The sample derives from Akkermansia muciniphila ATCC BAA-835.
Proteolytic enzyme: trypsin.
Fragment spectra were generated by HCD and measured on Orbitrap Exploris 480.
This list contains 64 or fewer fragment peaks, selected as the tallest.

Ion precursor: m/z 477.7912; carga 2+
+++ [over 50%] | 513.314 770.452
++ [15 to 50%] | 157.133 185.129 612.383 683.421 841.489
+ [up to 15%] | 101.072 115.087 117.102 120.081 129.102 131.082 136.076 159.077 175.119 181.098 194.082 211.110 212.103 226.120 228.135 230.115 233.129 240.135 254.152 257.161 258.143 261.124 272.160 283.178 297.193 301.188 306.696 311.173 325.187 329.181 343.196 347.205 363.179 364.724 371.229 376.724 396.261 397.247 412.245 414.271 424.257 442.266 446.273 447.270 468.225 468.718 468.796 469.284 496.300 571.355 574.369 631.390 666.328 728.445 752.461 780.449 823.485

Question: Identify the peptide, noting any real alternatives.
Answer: LASAVPQLR (prob. 0.99)

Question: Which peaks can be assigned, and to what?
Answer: 513.314 is y4, 770.452 is y7, 157.133 is a2, 841.489 is y8, 185.129 is b2, 612.383 is y5, 683.421 is y6, 175.119 is y1, 325.187 is b4-H2O, 257.161 is y4^2+, 272.160 is b3, 343.196 is b4, 254.152 is b3-H2O, 159.077 is int(AS), 212.103 is int(ASA-H2O), 258.143 is int(SAV), 414.271 is a5, 412.245 is y8-H2O^2+, 329.181 is int(ASAV), 823.485 is y8-H2O, 424.257 is b5-H2O, 230.115 is int(ASA), 101.072 is imm(Q), 240.135 is int(SAV-H2O), 226.120 is int(PQ), 306.696 is y5^2+, 131.082 is int(AS-CO), 442.266 is b5, 376.724 is y7-H2O^2+